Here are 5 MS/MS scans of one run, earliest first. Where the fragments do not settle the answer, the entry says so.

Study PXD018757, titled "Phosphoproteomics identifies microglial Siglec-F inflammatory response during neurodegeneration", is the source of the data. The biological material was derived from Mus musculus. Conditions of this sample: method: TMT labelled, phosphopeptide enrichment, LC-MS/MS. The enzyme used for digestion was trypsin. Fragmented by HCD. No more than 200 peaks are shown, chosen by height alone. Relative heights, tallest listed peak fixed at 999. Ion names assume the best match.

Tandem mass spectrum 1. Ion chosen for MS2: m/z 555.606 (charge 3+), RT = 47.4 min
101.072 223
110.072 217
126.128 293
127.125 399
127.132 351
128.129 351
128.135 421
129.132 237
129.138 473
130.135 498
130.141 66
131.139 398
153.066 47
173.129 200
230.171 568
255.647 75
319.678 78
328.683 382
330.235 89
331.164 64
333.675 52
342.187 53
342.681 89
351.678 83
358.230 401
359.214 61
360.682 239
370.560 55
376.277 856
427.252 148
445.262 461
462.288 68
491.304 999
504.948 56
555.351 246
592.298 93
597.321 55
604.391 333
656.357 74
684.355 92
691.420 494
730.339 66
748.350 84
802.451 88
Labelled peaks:
- 101.07: imm. Q
- 126.13: tag reporter
- 127.13: tag reporter
- 127.13: tag reporter
- 128.13: tag reporter
- 128.14: tag reporter
- 129.13: tag reporter
- 129.14: tag reporter
- 130.14: tag reporter
- 130.14: tag reporter
- 131.14: tag reporter
- 230.17: intact tag
- 330.24: a(1)
- 358.23: b(1)
- 376.28: y(1)
- 427.25: b(2)-H2O
- 445.26: b(2)
- 491.30: y(2)
- 592.30: b(3)
- 604.39: y(3)
- 691.42: y(4)
- 748.35: b(5)-H3PO4
- 802.45: y(5)-NH3
Putative peptide: [TMT6plex]-QSM[Oxidation]S[Phospho]SQSLDK[TMT6plex] 0.80 or [TMT6plex]-QSM[Oxidation]SS[Phospho]QSLDK[TMT6plex] 0.15

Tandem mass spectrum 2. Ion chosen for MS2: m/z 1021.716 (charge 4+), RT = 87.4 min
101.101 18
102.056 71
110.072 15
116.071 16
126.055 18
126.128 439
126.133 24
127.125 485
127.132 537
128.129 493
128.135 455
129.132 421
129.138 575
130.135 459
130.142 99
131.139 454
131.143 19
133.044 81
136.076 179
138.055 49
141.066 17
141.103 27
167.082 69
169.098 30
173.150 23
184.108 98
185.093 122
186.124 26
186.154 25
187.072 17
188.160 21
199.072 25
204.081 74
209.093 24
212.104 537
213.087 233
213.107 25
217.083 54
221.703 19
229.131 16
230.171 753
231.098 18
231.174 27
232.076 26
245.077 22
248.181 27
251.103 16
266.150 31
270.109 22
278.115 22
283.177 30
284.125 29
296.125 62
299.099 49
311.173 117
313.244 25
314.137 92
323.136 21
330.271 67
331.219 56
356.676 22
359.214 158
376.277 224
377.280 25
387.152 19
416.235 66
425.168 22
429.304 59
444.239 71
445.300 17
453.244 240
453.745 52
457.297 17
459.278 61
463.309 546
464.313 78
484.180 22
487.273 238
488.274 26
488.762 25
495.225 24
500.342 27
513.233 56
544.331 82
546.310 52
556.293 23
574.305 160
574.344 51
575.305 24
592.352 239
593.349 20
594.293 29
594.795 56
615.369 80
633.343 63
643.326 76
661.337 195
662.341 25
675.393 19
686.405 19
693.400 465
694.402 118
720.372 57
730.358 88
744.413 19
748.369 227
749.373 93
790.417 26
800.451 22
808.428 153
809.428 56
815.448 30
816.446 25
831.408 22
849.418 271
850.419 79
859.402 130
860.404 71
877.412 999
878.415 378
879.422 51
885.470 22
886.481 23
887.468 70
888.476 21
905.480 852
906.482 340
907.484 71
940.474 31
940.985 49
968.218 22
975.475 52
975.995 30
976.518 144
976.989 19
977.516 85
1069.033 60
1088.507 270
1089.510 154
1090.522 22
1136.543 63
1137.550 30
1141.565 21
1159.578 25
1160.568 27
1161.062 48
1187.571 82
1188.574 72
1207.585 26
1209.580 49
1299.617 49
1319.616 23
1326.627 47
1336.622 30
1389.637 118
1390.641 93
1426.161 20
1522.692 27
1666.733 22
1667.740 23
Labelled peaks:
- 102.06: imm. E
- 126.13: tag reporter
- 126.13: tag reporter
- 127.13: tag reporter
- 127.13: tag reporter
- 128.13: tag reporter
- 128.14: tag reporter
- 129.13: tag reporter
- 129.14: tag reporter
- 130.14: tag reporter
- 130.14: tag reporter
- 131.14: tag reporter
- 131.14: tag reporter
- 133.04: imm. C(cam)
- 136.08: imm. Y
- 141.10: internal AP-CO
- 169.10: internal AP
- 184.11: internal PN-CO
- 185.09: internal PD-CO
- 187.07: internal AD
- 199.07: internal SE-H2O
- 204.08: internal AC[Carbamidomethyl]-CO
- 212.10: internal PN
- 213.09: internal PD
- 213.11: internal PN iso1
- 217.08: internal SE
- 230.17: intact tag
- 231.10: internal TE
- 231.17: intact tag iso1
- 232.08: internal AC[Carbamidomethyl]
- 245.08: internal DE
- 278.12: internal YN
- 284.13: internal APD
- 296.13: internal SEP-H2O
- 311.17: internal PNV
- 314.14: internal SEP
- 331.22: a(1)
- 359.21: b(1)
- 376.28: y(1)
- 377.28: y(1) iso1
- 387.15: internal ADEA
- 416.24: b(2)
- 429.30: internal AK[TMT6plex]
- 444.24: y(6)-H2O 2+
- 445.30: y(2)-H2O
- 453.24: y(6) 2+
- 453.75: y(6) 2+ iso1
- 459.28: a(3)
- 463.31: y(2)
- 464.31: y(2) iso1
- 487.27: b(3)
- 488.27: b(3) iso1
- 488.76: y(7) 2+
- 500.34: internal AAK[TMT6plex]
- 513.23: internal PNVSD
- 544.33: internal K[TMT6plex]AD
- 546.31: a(4)
- 556.29: b(4)-H2O
- 574.31: b(4)
- 574.34: y(3)-H2O
- 575.31: b(4) iso1
- 592.35: y(3)
- 615.37: internal AK[TMT6plex]AD
- 633.34: a(5)
- 643.33: b(5)-H2O
- 661.34: b(5)
- 662.34: b(5) iso1
- 675.39: y(4)-H2O
- 693.40: y(4)
- 694.40: y(4) iso1
- 720.37: a(6)
- 730.36: b(6)-H2O
- 748.37: b(6)
- 749.37: b(6) iso1
- 790.42: y(5)-H2O
- 808.43: y(5)
- 809.43: y(5) iso1
- 849.42: a(7)
- 850.42: a(7) iso1
- 859.40: b(7)-H2O
- 860.40: b(7)-H2O iso1
- 877.41: b(7)
- 878.42: b(7) iso1
- 879.42: b(7) iso2
- 887.47: y(6)-H2O
- 888.48: y(6)-H2O iso1
- 905.48: y(6)
- 906.48: y(6) iso1
- 907.48: y(6) iso2
- 940.47: y(13) 2+
- 976.00: y(14) 2+
- 976.52: y(7)
- 977.52: y(7) iso1
- 1088.51: b(9)
- 1089.51: b(9) iso1
- 1090.52: b(9) iso2
- 1136.54: y(8)
- 1137.55: y(8) iso1
- 1159.58: a(10)
- 1160.57: y(18)-H3PO4 2+
- 1161.06: y(18)-H3PO4 2+ iso1
- 1187.57: b(10)
- 1188.57: b(10) iso1
- 1207.59: y(9)
- 1336.62: y(10)
- 1389.64: b(12)
- 1390.64: b(12) iso1
- 1522.69: y(12)
- 1666.73: b(14)
- 1667.74: b(14) iso1
Putative peptide: [TMT6plex]-EGASSSEPNVSDYNS[Phospho]DNAAK[TMT6plex]ADEAC[Carbamidomethyl]APDTESK[TMT6plex] 0.95

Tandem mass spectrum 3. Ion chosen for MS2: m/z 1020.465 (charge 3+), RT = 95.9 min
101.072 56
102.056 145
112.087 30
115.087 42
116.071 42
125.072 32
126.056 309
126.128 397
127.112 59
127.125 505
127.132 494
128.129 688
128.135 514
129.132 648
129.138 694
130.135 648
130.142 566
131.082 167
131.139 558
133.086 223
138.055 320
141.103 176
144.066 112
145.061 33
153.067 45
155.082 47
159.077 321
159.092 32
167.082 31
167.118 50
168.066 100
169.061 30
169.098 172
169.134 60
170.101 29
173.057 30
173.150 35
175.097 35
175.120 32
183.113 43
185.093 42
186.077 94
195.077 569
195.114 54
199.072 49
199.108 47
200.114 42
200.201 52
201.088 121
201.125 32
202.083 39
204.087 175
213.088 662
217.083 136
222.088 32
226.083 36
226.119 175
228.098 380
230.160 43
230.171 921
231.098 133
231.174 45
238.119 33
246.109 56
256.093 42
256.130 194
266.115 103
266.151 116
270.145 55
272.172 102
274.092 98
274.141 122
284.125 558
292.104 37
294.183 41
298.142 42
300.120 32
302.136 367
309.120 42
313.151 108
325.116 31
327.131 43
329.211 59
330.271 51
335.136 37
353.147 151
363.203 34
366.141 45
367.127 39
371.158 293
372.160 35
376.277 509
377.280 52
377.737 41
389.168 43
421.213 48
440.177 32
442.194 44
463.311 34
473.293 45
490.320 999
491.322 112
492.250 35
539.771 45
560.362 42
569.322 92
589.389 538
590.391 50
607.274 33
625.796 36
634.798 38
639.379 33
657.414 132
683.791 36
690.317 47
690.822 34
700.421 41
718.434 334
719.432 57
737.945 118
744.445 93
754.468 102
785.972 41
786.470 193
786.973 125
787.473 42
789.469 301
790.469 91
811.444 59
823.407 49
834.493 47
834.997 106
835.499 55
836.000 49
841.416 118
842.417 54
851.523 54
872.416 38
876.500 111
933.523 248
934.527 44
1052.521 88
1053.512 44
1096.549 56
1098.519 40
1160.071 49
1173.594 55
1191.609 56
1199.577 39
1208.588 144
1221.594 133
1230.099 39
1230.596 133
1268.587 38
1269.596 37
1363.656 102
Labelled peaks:
- 102.06: imm. E
- 112.09: imm. R-NH3
- 116.07: a(1)
- 126.13: tag reporter
- 127.13: tag reporter
- 127.13: tag reporter
- 128.13: tag reporter
- 128.14: tag reporter
- 129.13: tag reporter
- 129.14: tag reporter
- 130.14: tag reporter
- 130.14: tag reporter
- 131.08: internal SA-CO
- 131.14: tag reporter
- 141.10: internal PA-CO
- 144.07: b(1)
- 145.06: internal GS
- 159.08: internal SA
- 167.12: internal PP-CO
- 169.10: internal PA
- 170.10: internal PA iso1
- 173.06: internal DG
- 195.11: internal PP
- 201.09: internal AE
- 202.08: internal SN
- 213.09: b(2)-H2O
- 228.10: internal SAS-H2O
- 230.17: intact tag
- 231.10: b(2)
- 231.17: intact tag iso1
- 246.11: internal SAS
- 266.15: internal PPA
- 274.14: a(3)
- 284.13: b(3)-H2O
- 302.14: b(3)
- 371.16: b(4)-H2O
- 372.16: b(4)-H2O iso1
- 376.28: y(1)
- 377.28: y(1) iso1
- 389.17: b(4)
- 473.29: y(2)-NH3
- 490.32: y(2)
- 491.32: y(2) iso1
- 569.32: internal PPAFR
- 589.39: y(3)
- 590.39: y(3) iso1
- 700.42: y(4)-H2O
- 718.43: y(4)
- 719.43: y(4) iso1
- 789.47: y(5)
- 790.47: y(5) iso1
- 876.50: y(6)
- 933.52: y(7)
- 934.53: y(7) iso1
- 1173.59: y(9)-H2O
- 1191.61: y(9)
- 1230.10: y(21)-H3PO4 2+
- 1363.66: y(11)
Putative peptide: [Acetyl]-TSASNPPAFRLET[Phospho]SDGDEEGSAEVNK[TMT6plex] 0.50 or [Acetyl]-TSASNPPAFRLETS[Phospho]DGDEEGSAEVNK[TMT6plex] 0.45

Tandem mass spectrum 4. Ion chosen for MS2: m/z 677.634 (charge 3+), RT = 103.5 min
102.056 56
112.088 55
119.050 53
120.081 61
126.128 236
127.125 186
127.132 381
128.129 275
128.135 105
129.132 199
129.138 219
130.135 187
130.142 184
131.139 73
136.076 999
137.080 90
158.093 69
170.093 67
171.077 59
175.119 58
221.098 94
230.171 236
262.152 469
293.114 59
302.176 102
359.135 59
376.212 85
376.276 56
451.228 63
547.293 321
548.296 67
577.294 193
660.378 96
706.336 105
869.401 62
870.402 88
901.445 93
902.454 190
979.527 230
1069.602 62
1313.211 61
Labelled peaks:
- 102.06: imm. E
- 112.09: imm. R-NH3
- 126.13: tag reporter
- 127.13: tag reporter
- 127.13: tag reporter
- 128.13: tag reporter
- 128.14: tag reporter
- 129.13: tag reporter
- 129.14: tag reporter
- 130.14: tag reporter
- 130.14: tag reporter
- 131.14: tag reporter
- 136.08: imm. Y
- 137.08: imm. Y iso1
- 158.09: y(1)-NH3
- 175.12: y(1)
- 230.17: intact tag
- 262.15: y(2)
- 293.11: internal YE
- 547.29: b(3)
- 548.30: b(3) iso1
- 577.29: y(5)
- 660.38: b(4)
- 706.34: y(6)
- 869.40: y(7)
- 901.45: b(7)-H3PO4
Putative peptide: [TMT6plex]-STELGS[Phospho]DYYELSDSR 0.95

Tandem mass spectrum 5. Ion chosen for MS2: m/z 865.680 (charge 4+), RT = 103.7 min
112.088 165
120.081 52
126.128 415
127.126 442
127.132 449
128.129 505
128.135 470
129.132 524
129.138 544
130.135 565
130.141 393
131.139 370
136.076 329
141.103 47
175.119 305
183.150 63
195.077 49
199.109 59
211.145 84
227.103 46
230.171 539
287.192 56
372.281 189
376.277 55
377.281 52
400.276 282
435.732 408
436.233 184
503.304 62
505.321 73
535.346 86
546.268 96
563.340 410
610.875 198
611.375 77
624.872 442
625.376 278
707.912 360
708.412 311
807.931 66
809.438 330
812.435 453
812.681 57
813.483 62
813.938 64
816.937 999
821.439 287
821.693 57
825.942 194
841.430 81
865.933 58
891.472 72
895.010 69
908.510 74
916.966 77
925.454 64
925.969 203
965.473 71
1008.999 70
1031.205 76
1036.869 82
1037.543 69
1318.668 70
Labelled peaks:
- 112.09: imm. R-NH3
- 126.13: tag reporter
- 127.13: tag reporter
- 127.13: tag reporter
- 128.13: tag reporter
- 128.14: tag reporter
- 129.13: tag reporter
- 129.14: tag reporter
- 130.14: tag reporter
- 130.14: tag reporter
- 131.14: tag reporter
- 136.08: imm. Y
- 175.12: y(1)
- 230.17: intact tag
- 287.19: b(1)
- 372.28: a(2)
- 400.28: b(2)
- 435.73: y(7) 2+
- 436.23: y(7) 2+ iso1
- 535.35: a(3)
- 546.27: y(4)
- 563.34: b(3)
- 624.87: b(8) 2+
- 625.38: b(8) 2+ iso1
- 707.91: b(10)-H3PO4 2+
- 708.41: b(10)-H3PO4 2+ iso1
- 891.47: b(7)
Putative peptide: [TMT6plex]-GLYPGSSK[TMT6plex]PS[Phospho]PIYISSYSS[Phospho]PAREQNR 0.45 or [TMT6plex]-GLYPGSSK[TMT6plex]PS[Phospho]PIYIS[Phospho]SYSSPAREQNR 0.10 or [TMT6plex]-GLYPGSSK[TMT6plex]PS[Phospho]PIYISSYS[Phospho]SPAREQNR 0.10 or [TMT6plex]-GLYPGSSK[TMT6plex]PS[Phospho]PIYISS[Phospho]YSSPAREQNR 0.10 or anything else 0.25